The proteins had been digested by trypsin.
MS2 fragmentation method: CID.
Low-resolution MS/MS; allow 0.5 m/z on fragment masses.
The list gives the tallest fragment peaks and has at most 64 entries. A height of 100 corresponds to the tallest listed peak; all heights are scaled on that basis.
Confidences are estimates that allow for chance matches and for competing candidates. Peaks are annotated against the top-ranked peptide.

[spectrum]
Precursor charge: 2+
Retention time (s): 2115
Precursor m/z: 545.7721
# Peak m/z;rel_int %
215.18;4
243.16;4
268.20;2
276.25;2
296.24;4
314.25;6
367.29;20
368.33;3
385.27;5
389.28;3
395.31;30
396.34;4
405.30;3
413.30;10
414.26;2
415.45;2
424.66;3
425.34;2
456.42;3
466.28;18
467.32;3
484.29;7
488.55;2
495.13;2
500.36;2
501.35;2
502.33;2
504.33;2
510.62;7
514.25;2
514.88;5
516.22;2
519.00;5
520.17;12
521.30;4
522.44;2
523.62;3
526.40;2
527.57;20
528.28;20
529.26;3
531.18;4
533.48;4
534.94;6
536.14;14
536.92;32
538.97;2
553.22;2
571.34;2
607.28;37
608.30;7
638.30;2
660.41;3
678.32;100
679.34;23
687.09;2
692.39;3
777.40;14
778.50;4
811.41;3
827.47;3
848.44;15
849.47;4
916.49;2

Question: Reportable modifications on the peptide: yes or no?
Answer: Modifications to report: none.

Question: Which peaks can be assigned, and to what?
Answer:
- 215.18: a2
- 243.16: b2
- 276.25: y2
- 296.24: b3-H2O
- 314.25: b3
- 385.27: a4
- 395.31: b4-H2O
- 396.34: b4-H2O iso1
- 405.30: y3
- 413.30: b4
- 414.26: b4 iso1
- 466.28: b5-H2O
- 467.32: b5-H2O iso1
- 484.29: b5
- 520.17: y4
- 521.30: y4 iso1
- 536.92: prec-H2O^2
- 553.22: b6-H2O
- 571.34: b6
- 607.28: y5
- 608.30: y5 iso1
- 678.32: y6
- 679.34: y6 iso1
- 777.40: y7
- 778.50: y7 iso1
- 848.44: y8
- 849.47: y8 iso1
- 916.49: b9

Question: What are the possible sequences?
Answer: ELAVASDETR [confident]

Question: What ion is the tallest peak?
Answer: m/z 678.32 corresponds to y6, i.e. the last 6 residues (ASDETR), charge 1+.

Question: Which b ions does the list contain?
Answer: b2, b3, b4, b5, b6 and b9.

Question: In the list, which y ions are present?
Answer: y2, y3, y4, y5, y6, y7 and y8.

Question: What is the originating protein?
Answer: Collagen alpha-6(VI) chain (CGI_10022004, K1Q9Z2), residues 561 to 570.